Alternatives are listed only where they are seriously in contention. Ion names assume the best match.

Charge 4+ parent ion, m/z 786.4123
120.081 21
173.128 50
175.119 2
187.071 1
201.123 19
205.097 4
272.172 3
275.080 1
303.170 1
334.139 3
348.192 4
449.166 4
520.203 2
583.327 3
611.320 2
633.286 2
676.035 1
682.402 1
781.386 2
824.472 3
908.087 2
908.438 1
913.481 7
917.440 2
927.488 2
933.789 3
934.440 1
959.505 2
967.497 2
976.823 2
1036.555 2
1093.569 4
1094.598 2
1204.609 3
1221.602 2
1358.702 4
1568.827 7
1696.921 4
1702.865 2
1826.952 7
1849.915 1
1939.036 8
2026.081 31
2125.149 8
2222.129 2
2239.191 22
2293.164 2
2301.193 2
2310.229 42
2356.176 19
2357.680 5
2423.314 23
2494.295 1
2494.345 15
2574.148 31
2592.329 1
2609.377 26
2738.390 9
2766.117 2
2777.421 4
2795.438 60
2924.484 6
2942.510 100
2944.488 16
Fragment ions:
- 175.119: y1+ +R
- 583.327: y5+
- 682.402: y6+ +V
- 824.472: y8+ +AA
- 1036.555: y10+ +PD
- 1093.569: y11+ +G
- 611.320: y12++ +Q
- 1358.702: y13+ +H
- 1568.827: y15+ +PI
- 1696.921: y16+ +K
- 913.481: y17++ +E
- 1939.036: y18+ +I
- 2026.081: y19+ +S
- 676.035: y19+++
- 2125.149: y20+ +V
- 2239.191: y21+ +N
- 2310.229: y22+ +A
- 2423.314: y23+ +L
- 2494.345: y24+ +A
- 2609.377: y25+ +D
- 2795.438: y27+ +GE
- 2942.510: y28+ +F
- 201.123: b2+ +SI
- 348.192: b3+ +F
- 1204.609: y12-NH3+
- 2592.329: y25-NH3+
- 2777.421: y27-H2O+
- 2924.484: y28-H2O+
- 173.128: a2+
- 187.071: GE internal
- 205.097: FG internal
- 334.139: FGE internal
- 449.166: FGED internal
- 120.081: imm. F
Peptide matches:
1) SIFGEDALANVSIEKPIHQGPDAAVTGHIR (prob. 0.99)
Elemental formula: C138H220N40O44; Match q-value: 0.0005; Observed mass: 3141.620 Da; Stretches of unproven order: S1-I2, G4-E5, P16-I17, P21-D22, T26-I29

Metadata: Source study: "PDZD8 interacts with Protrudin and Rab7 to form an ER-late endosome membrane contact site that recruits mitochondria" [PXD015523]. Species: Homo sapiens. Conditions of this sample: strain: HCT116; material: cells; treatment: DSP crosslinking; extract: immunoprecipitation, on-bead tryptic digest. Protease used: trypsin. The data come from Q Exactive Plus. Where isotope peaks gave a fragment's charge, it was converted to its singly charged m/z.